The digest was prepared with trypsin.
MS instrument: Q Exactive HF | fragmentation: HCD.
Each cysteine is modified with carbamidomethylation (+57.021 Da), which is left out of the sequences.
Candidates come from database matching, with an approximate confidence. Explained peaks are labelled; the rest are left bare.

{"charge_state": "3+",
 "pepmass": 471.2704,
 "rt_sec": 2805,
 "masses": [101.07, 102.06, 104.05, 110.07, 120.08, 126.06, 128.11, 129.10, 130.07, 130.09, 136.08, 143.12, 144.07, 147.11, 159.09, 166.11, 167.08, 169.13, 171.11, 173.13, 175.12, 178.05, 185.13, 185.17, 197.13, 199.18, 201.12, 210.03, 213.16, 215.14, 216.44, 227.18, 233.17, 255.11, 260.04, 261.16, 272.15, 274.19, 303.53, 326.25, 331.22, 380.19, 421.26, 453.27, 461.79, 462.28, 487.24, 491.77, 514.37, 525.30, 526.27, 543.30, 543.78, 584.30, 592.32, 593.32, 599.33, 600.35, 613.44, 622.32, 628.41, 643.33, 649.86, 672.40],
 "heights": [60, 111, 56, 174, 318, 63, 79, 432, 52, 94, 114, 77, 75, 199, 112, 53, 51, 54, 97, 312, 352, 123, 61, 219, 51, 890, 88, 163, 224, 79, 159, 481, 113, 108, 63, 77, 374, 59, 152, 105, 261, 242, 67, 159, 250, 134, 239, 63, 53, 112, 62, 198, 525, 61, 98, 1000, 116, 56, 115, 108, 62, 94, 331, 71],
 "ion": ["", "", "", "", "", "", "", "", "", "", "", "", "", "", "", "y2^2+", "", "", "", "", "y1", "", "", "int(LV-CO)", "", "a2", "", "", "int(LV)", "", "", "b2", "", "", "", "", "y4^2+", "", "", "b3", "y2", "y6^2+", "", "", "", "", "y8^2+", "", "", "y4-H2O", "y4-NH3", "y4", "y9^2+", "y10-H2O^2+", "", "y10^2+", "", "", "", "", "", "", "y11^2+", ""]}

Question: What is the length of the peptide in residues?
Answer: 12 residues in total.

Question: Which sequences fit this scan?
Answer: ILVLVDTDPDRR
Confidence: 99%

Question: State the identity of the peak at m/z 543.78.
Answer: It is y9^2+ at m/z 543.78: the last 9 residues (LVDTDPDRR), charge 2+.

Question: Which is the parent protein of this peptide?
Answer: General stress protein (KB449_26840, A0ABT6TP53, Cohnella hashimotonis), residues 143 to 154.

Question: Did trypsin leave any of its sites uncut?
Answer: 1, located after R11.

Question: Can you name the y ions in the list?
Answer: y1, y2, y4, y6, y8, y9, y10 and y11.